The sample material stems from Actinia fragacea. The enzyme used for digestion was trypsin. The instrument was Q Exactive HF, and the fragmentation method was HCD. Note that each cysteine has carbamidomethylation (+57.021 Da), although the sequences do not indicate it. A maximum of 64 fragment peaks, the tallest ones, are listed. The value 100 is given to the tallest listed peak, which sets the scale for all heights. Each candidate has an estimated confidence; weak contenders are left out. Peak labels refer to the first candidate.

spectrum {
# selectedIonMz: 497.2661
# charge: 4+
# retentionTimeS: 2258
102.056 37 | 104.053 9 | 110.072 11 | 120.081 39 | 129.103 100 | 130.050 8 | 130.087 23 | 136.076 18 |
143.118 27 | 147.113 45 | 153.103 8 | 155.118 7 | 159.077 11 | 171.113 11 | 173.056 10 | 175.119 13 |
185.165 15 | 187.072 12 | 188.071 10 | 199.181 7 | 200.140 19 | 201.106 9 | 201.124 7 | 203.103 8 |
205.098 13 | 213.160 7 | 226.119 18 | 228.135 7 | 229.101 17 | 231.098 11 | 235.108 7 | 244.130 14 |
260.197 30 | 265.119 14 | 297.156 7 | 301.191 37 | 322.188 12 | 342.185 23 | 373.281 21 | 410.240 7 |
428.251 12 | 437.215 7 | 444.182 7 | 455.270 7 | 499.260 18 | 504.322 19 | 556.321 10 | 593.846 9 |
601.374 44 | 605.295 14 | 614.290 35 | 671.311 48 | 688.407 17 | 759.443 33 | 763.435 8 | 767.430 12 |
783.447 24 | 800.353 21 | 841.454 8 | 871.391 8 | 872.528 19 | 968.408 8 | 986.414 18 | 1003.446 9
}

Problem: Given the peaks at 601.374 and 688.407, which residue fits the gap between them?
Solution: The two peaks differ by 87.033; this matches serine (S), residue mass 87.032.

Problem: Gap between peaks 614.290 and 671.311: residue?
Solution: The observed gap, 57.021, agrees with the residue mass of glycine (G), 57.021.

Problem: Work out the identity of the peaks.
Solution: 147.11 (y1), 260.20 (y2), 373.28 (y3), 504.32 (y4), 601.37 (y5), 301.19 (y5++), 688.41 (y6), 759.44 (y7), 872.53 (y8), 593.85 (y11++), 171.11 (b2), 499.26 (b5), 614.29 (b6), 671.31 (b7), 800.35 (b8), 871.39 (b9), 986.41 (b10), 129.10 (y1-H2O), 130.09 (y1-NH3), 428.25 (y8-NH3++), 153.10 (b2-H2O), 968.41 (b10-H2O), 605.30 (b12-H2O++), 143.12 (a2), 159.08 (int AS), 173.06 (int GD), 187.07 (int GE), 201.11 (int PM-CO), 229.10 (int PM), 244.13 (int DK), 342.19 (int PML), 444.18 (int RGDD), 455.27 (int PMLL), 102.06 (immonium E), 104.05 (immonium M)

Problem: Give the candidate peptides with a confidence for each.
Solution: {"AVRGDDGEADKLASPMLLK": 0.99}

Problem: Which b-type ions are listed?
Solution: b2, b5, b6, b7, b8, b9 and b10.

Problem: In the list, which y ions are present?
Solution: y1, y2, y3, y4, y5, y6, y7, y8 and y11.

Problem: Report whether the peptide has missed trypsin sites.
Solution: 2 (after R3 and K11).

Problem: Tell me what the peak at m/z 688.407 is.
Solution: At m/z 688.407: y6, corresponding to the last 6 residues (SPMLLK), charge 1+.